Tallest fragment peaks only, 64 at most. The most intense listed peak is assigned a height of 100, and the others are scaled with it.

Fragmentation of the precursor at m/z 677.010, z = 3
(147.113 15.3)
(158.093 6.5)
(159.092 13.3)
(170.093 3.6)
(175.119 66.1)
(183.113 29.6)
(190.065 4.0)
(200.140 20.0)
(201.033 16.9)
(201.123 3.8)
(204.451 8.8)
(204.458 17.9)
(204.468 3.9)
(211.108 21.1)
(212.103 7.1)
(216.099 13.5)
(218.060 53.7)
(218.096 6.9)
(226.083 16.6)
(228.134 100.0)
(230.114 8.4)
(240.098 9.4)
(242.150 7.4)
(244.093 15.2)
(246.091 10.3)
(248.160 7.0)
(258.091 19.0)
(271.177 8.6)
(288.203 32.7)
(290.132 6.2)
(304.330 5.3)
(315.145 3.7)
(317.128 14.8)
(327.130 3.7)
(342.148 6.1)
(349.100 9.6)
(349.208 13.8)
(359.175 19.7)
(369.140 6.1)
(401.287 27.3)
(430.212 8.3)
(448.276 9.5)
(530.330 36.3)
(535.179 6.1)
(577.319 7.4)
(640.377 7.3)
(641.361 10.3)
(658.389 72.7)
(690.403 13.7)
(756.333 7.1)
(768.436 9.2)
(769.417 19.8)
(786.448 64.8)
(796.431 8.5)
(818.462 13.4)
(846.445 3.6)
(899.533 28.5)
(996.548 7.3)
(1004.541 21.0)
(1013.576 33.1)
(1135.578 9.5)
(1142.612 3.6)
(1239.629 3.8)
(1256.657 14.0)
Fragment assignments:
175.119,y1 +R
288.203,y2 +L
401.287,y3 +L
530.330,y4 +E
658.389,y5 +Q
786.448,y6 +Q
899.533,y7 +L
1013.576,y8 +N
1142.612,y9 +E
1256.657,y10 +N
228.134,b2 +LN
359.175,b3 +M
430.212,b4 +A
158.093,y1-NH3
271.177,y2-NH3
640.377,y5-H2O
641.361,y5-NH3
768.436,y6-H2O
769.417,y6-NH3
996.548,y8-NH3
1239.629,y10-NH3
211.108,b2-NH3
342.148,b3-NH3
756.333,b7-NH3
200.140,a2
212.103,internal TQ-H2O
216.099,internal NT
218.096,internal NM-CO
226.083,internal NE-H2O
230.114,internal TQ
242.150,internal LQ
244.093,internal NE
246.091,internal NM
317.128,internal NMA
Rank 1: LNMANTQNENLQQELLR
Reliability: confident
Not ruled out: none
Molecular formula: C83H141N27O30S; Explained intensity: 68%; Backbone bonds with an ion: 13 of 16; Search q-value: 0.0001
Probably mixed in: GC(+57.02)MWQLEVTTK (2+), giving y1 147.113, b2 218.060, y2 248.160, b3 349.100, y3 349.208, y4 448.276, b4 535.179, y5 577.319, y6 690.403, y7 818.462, y8 1004.541, y9 1135.578

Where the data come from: Proteins were subjected to digestion with trypsin. Mass spectrometer: Q Exactive.